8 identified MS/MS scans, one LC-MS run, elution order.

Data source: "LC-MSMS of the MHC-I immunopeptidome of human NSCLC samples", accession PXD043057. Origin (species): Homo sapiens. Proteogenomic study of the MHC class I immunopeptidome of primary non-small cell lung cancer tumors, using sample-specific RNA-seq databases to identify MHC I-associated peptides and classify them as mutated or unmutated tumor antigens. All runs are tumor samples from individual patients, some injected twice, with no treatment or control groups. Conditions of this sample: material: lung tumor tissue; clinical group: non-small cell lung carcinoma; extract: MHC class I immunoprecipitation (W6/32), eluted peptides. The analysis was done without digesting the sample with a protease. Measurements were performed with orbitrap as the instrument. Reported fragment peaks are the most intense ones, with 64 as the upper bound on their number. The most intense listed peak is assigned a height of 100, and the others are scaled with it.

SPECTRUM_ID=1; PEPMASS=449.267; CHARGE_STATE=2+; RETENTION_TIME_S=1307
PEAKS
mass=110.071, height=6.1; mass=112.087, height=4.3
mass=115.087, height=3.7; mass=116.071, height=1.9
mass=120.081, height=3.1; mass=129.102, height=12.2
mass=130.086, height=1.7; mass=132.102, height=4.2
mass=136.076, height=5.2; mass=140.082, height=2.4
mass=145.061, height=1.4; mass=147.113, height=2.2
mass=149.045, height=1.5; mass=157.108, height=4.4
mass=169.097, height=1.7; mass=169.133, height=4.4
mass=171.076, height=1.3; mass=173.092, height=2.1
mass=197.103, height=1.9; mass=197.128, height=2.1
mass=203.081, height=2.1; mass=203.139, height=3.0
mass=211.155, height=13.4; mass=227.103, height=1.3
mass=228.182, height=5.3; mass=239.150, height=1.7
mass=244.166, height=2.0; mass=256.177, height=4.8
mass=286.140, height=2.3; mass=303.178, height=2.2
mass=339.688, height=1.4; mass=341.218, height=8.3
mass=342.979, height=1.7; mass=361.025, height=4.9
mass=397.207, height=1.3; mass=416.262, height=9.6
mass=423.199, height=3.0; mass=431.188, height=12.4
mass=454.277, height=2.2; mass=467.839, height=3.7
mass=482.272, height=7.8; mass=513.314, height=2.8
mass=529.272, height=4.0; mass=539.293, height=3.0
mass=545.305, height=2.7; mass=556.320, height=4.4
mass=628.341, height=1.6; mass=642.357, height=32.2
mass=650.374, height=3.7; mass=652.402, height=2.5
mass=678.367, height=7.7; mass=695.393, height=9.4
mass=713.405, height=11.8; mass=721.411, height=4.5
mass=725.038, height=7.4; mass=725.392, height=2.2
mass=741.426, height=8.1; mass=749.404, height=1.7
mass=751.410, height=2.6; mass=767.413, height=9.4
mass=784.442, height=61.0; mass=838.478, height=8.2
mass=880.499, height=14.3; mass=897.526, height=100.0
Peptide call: RVPEGRAL (firm)
Protein match: Single Ig IL-1-related receptor (SIGIRR, Q6IA17)
Fragment annotation: 112.087 -> Imm-R-NH3, 132.102 -> y(1), 203.139 -> y(2), 228.182 -> a(2), 239.150 -> b(2)-NH3, 256.177 -> b(2), 339.688 -> b(6)-NH3++, 416.262 -> y(4), 454.277 -> a(4), 482.272 -> b(4), 539.293 -> b(5), 545.305 -> y(5), 642.357 -> y(6), 678.367 -> b(6)-NH3, 695.393 -> b(6), 741.426 -> y(7), 749.404 -> b(7)-NH3, 897.526 -> precursor

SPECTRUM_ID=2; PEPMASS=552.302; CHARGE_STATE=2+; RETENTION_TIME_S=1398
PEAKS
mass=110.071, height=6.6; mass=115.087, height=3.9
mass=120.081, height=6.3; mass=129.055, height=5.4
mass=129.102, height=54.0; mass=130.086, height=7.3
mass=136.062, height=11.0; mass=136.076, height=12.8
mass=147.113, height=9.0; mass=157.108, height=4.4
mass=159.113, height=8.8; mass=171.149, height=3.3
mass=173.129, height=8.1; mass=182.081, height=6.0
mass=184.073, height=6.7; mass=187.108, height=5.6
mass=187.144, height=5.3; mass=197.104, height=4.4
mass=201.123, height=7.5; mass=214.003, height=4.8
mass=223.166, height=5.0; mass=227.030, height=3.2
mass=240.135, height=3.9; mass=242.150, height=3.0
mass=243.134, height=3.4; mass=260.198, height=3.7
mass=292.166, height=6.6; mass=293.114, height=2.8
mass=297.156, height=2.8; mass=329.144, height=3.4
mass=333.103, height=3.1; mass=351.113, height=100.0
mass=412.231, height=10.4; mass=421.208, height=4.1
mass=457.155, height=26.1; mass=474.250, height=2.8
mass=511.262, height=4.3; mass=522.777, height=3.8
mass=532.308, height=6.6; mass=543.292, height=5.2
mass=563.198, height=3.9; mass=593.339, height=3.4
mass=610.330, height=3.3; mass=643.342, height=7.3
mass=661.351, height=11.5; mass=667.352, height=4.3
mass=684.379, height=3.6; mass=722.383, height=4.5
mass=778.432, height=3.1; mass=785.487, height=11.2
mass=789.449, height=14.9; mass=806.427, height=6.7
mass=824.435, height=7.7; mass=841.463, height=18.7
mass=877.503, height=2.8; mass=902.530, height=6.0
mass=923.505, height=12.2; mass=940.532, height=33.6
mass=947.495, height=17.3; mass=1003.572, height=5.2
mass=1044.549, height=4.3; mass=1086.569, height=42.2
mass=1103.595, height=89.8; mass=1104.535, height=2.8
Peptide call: RPQEVGRVY (good)
Protein match: Integrin alpha-5 (ITGA5, P08648)
Fragment annotation: 136.076 -> Imm-Y, 182.081 -> y(1), 297.156 -> b(5)-NH3++, 412.231 -> b(7)++, 474.250 -> y(8)++, 511.262 -> b(4), 543.292 -> precursor-H2O++, 593.339 -> y(5), 610.330 -> b(5), 667.352 -> b(6), 722.383 -> y(6), 806.427 -> b(7)-NH3, 947.495 -> y(8), 1103.595 -> precursor
Looks chimeric with: VTIKEGSQLK/2 at m/z 551.83, with 147.113 -> y(1), 201.123 -> b(2), 260.198 -> y(2), 532.308 -> y(5), 661.351 -> y(6), 789.449 -> y(7), 902.530 -> y(8), 1003.572 -> y(9)

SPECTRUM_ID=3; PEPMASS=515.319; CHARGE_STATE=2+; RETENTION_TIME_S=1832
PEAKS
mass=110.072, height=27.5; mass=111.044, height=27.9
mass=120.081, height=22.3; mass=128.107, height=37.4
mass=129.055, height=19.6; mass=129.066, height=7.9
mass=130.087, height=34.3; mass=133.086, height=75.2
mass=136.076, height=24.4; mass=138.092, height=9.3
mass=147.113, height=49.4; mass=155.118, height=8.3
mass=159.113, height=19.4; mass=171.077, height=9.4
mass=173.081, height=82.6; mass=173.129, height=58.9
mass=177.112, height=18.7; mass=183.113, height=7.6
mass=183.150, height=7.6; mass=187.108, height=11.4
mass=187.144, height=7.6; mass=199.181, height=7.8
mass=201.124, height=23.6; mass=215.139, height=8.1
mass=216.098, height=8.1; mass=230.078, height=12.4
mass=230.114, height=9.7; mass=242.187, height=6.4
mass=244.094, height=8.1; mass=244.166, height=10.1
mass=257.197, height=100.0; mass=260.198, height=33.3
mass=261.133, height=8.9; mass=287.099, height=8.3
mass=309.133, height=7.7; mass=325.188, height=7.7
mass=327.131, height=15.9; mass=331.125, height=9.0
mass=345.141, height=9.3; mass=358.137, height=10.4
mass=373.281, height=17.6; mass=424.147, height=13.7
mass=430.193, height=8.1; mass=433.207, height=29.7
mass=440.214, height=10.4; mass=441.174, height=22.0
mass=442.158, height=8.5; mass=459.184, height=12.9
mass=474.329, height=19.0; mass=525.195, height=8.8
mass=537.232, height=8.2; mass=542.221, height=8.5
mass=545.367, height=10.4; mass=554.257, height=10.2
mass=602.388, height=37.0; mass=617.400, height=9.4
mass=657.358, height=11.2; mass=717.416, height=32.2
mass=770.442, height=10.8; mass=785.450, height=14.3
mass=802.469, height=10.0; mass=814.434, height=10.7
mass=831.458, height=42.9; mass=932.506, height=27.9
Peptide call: KVQDSVLIK (good)
Protein match: Probable helicase senataxin (SETX, Q7Z333)
Fragment annotation: 130.087 -> y(1)-NH3, 147.113 -> y(1), 242.187 -> y(2)-H2O, 260.198 -> y(2), 373.281 -> y(3), 657.358 -> b(6), 770.442 -> b(7), 802.469 -> y(7)

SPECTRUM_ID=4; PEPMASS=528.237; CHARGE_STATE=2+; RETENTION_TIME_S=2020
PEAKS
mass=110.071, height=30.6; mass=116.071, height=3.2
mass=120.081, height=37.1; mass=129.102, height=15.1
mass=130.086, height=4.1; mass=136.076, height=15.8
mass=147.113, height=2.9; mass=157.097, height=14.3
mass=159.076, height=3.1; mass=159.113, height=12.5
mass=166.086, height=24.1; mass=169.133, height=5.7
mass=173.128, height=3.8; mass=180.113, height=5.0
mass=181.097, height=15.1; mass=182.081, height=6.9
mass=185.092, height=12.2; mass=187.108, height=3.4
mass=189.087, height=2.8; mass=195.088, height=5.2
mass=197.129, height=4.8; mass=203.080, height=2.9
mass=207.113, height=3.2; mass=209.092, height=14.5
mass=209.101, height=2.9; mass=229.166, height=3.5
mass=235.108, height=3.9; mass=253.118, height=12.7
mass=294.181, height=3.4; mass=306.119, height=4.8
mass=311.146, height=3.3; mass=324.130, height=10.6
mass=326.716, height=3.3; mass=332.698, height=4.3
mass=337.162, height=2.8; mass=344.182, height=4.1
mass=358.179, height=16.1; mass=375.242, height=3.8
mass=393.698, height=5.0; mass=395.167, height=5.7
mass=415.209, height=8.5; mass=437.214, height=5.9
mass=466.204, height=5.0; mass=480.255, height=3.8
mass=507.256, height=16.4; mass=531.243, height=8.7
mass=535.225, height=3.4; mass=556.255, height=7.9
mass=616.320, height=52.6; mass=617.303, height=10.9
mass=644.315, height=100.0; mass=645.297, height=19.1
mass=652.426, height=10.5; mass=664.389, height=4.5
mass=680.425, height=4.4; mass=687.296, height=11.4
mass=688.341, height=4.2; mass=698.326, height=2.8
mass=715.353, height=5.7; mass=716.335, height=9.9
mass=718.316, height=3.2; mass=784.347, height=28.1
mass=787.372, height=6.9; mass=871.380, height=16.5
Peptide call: SPSPMMRSY (firm)
Protein match: AT-rich interactive domain-containing protein 1B (ARID1B, Q8NFD5)
Fragment annotation: 136.076 -> Imm-Y, 157.097 -> a(2), 182.081 -> y(1), 185.092 -> b(2), 556.255 -> y(4), 687.296 -> y(5), 784.347 -> y(6), 871.380 -> y(7)

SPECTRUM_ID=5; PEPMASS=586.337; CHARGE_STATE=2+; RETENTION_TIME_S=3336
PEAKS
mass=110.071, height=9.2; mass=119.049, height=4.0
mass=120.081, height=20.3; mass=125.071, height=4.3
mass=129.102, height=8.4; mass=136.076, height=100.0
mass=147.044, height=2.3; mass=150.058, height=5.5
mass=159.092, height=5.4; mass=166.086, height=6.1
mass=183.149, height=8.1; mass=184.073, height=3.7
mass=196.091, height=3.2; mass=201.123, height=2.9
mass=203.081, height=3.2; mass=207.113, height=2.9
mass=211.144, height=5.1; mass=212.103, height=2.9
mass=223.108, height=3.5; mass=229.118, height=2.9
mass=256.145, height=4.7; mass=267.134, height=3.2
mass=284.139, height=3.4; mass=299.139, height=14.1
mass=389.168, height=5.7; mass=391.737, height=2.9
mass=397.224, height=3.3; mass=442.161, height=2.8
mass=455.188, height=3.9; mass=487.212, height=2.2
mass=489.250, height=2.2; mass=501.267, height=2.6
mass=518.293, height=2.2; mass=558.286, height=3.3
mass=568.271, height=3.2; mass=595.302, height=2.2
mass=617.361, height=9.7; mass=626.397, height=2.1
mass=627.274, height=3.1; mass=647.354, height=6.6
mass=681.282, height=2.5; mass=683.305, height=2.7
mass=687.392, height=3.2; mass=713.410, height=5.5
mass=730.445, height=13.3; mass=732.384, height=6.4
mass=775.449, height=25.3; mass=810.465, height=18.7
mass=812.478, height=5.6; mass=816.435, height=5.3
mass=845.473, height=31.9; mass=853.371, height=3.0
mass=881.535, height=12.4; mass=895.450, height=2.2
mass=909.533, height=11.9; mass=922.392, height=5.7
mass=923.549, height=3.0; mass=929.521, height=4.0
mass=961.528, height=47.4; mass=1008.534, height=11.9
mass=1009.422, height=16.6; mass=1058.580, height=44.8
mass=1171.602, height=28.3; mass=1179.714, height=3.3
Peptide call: LPWKRIEVM (firm)
Protein match: Alpha-mannosidase 2C1 (MAN2C1, Q9NTJ4)
Fragment annotation: 150.058 -> y(1), 159.092 -> Imm-W, 183.149 -> a(2), 211.144 -> b(2), 397.224 -> b(3), 647.354 -> y(5), 775.449 -> y(6), 810.465 -> internal PWKRIE, 923.549 -> b(7), 961.528 -> y(7), 1058.580 -> y(8)

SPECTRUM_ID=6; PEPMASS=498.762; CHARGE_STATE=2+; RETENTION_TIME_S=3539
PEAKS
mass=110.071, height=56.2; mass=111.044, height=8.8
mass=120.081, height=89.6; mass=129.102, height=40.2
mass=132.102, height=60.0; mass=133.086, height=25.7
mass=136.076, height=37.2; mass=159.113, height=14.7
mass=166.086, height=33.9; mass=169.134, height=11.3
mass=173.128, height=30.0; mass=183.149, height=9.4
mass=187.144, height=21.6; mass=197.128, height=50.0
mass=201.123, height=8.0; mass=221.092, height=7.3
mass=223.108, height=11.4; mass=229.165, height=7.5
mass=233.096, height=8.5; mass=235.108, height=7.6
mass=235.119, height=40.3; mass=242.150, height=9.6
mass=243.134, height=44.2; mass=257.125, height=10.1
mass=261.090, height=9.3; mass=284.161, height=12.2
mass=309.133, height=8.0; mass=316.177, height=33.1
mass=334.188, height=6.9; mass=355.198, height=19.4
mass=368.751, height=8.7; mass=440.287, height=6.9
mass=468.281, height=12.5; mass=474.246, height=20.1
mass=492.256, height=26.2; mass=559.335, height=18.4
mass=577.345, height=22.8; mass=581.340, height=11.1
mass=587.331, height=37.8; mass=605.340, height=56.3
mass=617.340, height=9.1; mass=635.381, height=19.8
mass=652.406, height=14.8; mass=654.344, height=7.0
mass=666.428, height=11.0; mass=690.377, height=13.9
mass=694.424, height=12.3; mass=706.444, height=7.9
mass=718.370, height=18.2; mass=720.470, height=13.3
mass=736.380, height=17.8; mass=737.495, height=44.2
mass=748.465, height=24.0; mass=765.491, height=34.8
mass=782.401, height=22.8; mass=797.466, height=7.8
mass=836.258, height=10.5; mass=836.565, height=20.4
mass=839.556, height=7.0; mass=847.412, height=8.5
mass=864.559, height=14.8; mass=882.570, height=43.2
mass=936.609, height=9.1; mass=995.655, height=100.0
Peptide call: HPVSALMEI (firm)
Protein match: Protein SON (SON, P18583)
Fragment annotation: 110.071 -> Imm-H, 132.102 -> y(1), 235.119 -> b(2), 243.134 -> y(2)-H2O, 284.161 -> internal PVS, 316.177 -> b(3)-H2O, 334.188 -> b(3), 355.198 -> internal PVSA, 468.281 -> internal PVSAL, 474.246 -> b(5)-H2O, 492.256 -> b(5), 577.345 -> a(6), 587.331 -> b(6)-H2O, 605.340 -> b(6), 718.370 -> b(7)-H2O, 736.380 -> b(7), 847.412 -> b(8)-H2O

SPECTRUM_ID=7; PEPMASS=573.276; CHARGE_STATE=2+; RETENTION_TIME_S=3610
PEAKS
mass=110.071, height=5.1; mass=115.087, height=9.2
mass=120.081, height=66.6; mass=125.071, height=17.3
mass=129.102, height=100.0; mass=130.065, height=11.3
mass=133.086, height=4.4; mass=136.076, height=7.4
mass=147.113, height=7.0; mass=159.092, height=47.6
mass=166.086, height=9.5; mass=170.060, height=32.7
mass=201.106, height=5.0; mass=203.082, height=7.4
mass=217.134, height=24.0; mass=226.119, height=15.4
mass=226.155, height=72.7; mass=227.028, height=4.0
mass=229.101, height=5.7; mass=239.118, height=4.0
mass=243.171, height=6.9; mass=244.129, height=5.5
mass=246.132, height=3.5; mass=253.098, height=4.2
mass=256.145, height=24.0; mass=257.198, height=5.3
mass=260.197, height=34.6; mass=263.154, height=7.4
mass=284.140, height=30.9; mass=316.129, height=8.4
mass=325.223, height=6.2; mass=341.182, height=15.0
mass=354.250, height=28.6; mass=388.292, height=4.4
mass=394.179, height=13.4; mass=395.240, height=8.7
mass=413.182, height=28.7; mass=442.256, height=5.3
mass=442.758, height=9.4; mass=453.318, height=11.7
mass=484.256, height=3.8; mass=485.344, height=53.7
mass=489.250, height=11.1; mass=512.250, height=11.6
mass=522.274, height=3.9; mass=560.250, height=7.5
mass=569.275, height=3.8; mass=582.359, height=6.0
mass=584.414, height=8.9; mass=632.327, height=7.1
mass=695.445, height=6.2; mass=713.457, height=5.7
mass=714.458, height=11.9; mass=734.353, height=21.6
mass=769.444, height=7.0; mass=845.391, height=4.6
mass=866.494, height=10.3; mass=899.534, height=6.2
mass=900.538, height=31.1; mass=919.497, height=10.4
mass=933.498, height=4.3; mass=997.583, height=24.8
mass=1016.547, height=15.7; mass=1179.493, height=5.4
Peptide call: WPQPDKPMF (firm)
Protein match: Regulator of nonsense transcripts 1 (UPF1, Q92900)
Fragment annotation: 120.081 -> Imm-F, 159.092 -> Imm-W, 166.086 -> y(1), 256.145 -> a(2), 284.140 -> b(2), 341.182 -> internal PDK, 394.179 -> y(3), 522.274 -> y(4), 569.275 -> internal PDKPM, 734.353 -> y(6), 845.391 -> y(7)-NH3
Looks chimeric with: FPWEVPKKL/2 at m/z 572.33, with 260.197 -> y(2), 388.292 -> y(3), 485.344 -> y(4), 560.250 -> b(4), 584.414 -> y(5), 713.457 -> y(6), 899.534 -> y(7)

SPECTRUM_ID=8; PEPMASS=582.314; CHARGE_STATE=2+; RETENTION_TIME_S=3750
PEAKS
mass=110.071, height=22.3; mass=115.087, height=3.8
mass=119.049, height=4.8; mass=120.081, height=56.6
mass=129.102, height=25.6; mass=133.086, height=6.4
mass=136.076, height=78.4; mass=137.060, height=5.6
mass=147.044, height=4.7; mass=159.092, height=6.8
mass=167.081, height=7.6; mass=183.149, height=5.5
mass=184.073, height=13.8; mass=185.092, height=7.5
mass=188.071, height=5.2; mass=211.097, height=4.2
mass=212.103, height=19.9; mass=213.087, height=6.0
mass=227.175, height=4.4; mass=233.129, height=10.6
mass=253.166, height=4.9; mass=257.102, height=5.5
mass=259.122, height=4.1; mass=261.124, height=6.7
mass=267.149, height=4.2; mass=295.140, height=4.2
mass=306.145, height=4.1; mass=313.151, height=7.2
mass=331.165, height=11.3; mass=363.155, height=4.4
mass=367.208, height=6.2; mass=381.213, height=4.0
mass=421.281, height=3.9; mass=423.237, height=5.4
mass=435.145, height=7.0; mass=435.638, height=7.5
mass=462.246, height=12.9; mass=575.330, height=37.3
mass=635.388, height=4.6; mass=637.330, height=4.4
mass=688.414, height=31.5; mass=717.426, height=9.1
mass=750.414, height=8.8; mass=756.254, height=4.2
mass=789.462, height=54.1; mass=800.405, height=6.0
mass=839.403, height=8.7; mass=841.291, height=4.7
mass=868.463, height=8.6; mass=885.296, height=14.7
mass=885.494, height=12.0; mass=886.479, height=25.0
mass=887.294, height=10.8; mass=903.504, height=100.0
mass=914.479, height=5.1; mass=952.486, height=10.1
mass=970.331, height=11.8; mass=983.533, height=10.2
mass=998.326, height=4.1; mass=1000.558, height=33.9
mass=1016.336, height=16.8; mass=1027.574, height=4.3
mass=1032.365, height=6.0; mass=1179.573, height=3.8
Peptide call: YPNTLLRTW (firm)
Protein match: Dual E2 ubiquitin-conjugating enzyme/E3 ubiquitin-protein ligase BIRC6 (BIRC6, Q9NR09)
Fragment annotation: 136.076 -> Imm-Y, 159.092 -> Imm-W, 212.103 -> internal PN, 227.175 -> internal LL, 233.129 -> a(2), 261.124 -> b(2), 295.140 -> internal PNT-H2O, 306.145 -> y(2), 313.151 -> internal PNT, 462.246 -> y(3), 575.330 -> y(4), 688.414 -> y(5), 789.462 -> y(6), 885.494 -> y(7)-H2O, 886.479 -> y(7)-NH3, 903.504 -> y(7), 983.533 -> y(8)-NH3, 1000.558 -> y(8)